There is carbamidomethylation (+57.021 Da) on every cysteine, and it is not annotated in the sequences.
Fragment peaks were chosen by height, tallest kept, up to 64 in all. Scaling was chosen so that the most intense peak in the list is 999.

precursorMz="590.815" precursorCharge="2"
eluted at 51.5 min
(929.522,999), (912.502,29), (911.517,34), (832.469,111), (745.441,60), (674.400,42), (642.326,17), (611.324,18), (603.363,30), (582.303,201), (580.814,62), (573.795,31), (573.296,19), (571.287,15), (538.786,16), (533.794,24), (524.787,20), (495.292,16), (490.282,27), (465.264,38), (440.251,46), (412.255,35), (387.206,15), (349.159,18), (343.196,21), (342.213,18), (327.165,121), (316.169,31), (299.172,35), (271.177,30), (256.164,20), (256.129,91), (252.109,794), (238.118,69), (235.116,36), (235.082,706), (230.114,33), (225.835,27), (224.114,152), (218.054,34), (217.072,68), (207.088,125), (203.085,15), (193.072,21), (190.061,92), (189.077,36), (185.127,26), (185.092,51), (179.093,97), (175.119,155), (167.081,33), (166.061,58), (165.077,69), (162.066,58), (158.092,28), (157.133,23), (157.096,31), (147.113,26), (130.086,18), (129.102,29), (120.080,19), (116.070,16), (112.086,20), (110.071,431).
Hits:
* NHPSAALMALR (99%)
Modified residues: none; Theoretical neutral mass: 1179.6183 Da; Bond coverage: 8 of 10; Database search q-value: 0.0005; Source protein: AT-rich interactive domain-containing protein 2 (ARID2, Q68CP9); Organism: Homo sapiens; Neutral mass: 1179.615 Da; Stretches of unproven order: M8-L10
Fragment assignments: 929.522 (y9), 252.109 (b2), 235.082 (b2-NH3), 110.071 (imm(H)), 582.303 (parent-NH3 2+), 175.119 (y1), 224.114 (a2), 327.165 (internal PSAA), 832.469 (y8), 256.129 (internal PSA), 238.118 (internal PSA-H2O), 745.441 (y7), 185.092 (internal PS), 440.251 (internal PSAAL), 674.400 (y6), 465.264 (y9 2+), 235.116 (internal HP), 911.517 (y9-H2O), 230.114 (internal SAA), 167.081 (internal PS-H2O), 316.169 (internal ALM), 157.096 (internal PS-CO), 603.363 (y5), 271.177 (y2-NH3), 912.502 (y9-NH3), 158.092 (y1-NH3), 490.282 (y4), 185.127 (internal AL), 533.794 (y10 2+), 157.133 (internal AL-CO), 343.196 (internal SAAL), 524.787 (y10-H2O 2+), 112.086 (imm(R-NH3)), 256.164 (internal AAL), 349.159 (b3), 342.213 (y3-NH3), 571.287 (internal PSAALM), 203.085 (internal MA), 387.206 (internal AALM)

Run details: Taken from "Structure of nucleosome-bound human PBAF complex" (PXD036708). Biological source: Homo sapiens. Experimental condition: strain: Expi293F; material: purified recombinant PBAF complex bound to acetylated nucleosome; treatment: DSS cross-linking with ADP-BeF3. The peptides result from digestion with trypsin. Precursors were fragmented using HCD; instrument: Q Exactive.